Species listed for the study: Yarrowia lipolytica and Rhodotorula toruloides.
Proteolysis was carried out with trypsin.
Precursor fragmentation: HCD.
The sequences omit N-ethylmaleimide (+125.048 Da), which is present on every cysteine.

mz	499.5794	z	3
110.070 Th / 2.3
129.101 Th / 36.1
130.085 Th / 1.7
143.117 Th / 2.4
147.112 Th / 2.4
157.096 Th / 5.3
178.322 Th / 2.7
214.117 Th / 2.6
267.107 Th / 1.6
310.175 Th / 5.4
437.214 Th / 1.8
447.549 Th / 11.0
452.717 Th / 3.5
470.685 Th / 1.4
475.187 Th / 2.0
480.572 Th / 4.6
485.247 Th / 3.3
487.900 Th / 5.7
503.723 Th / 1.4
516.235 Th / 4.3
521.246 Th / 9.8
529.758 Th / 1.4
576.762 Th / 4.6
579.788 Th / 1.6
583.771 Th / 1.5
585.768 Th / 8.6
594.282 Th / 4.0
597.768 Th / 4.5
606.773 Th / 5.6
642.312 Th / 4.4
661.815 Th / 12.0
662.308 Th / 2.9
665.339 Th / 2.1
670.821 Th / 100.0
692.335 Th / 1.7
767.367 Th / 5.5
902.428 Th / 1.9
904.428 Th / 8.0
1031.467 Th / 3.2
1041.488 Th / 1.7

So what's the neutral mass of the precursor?
Multiplying (m/z − 1.00728) by 3 gives a neutral mass of 1495.716 Da.

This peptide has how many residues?
Length: 13 residues.

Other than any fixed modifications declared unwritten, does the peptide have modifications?
No, nothing to report.

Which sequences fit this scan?
GVGLEHHGRDEYK
Certainty: near certain

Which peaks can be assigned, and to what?
110.07 immonium H
129.10 a2
130.09 y1-17
147.11 y1
157.10 b2
214.12 b3
267.11 int EH
310.18 y2
437.21 int GLEH
447.55 y11(3+)
452.72 y7(2+)
480.57 y12(3+)
521.25 y8(2+)
529.76 b10(2+)
576.76 y9-18(2+)
585.77 y9(2+)
594.28 b11(2+)
642.31 y10(2+)
661.82 y11-18(2+)
662.31 y11-17(2+)
670.82 y11(2+)
692.34 y5-18
767.37 y6
904.43 y7
1041.49 y8